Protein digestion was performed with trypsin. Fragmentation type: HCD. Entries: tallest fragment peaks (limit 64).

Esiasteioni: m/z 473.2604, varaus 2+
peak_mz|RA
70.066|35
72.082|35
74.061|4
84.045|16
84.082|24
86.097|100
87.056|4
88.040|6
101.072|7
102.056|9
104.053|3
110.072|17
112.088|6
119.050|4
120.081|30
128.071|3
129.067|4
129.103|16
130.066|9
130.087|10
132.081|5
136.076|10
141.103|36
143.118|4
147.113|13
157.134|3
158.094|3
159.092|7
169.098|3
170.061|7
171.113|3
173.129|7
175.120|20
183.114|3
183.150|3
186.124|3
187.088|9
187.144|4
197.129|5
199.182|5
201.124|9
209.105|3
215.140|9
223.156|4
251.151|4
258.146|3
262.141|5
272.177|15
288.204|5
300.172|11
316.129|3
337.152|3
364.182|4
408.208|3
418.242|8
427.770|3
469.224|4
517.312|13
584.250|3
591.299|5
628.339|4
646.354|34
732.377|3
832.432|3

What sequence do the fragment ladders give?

Neutral precursor mass: 944.506 Da, from m/z 473.2604 at charge 2+.

For the y series, read from the C-terminus and start from water plus a proton (19.018):
y1 175.120: +156.102 = R
y? 418.242: +243.122 = tentatively D + K, or R + S, order unknown
y? 517.312: +99.070 = V
y? 646.354: +129.042 = E
y? 832.432: +186.078 = W
Remaining mass between the last y ion and MH+: 113.08 = L/I

So far the sequence reads LWEV{243.122}R, with masses in place of the unread parts. L = Leu or Ile.

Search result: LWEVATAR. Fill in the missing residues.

243.122 = ATA (calculated 243.122)
Peptide mass: 944.508 Da (calculated).

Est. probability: 0.99
Fragment annotation:
72.082,imm. V
74.061,imm. T
84.045,imm. E-H2O
86.097,imm. L/I
102.056,imm. E
112.088,imm. R-NH3
158.094,y1-NH3+
159.092,imm. W
175.120,y1+
272.177,a2+
300.172,b2+
408.208,y7-NH3++
418.242,y4+
517.312,y5+
628.339,y6-H2O+
646.354,y6+
832.432,y7+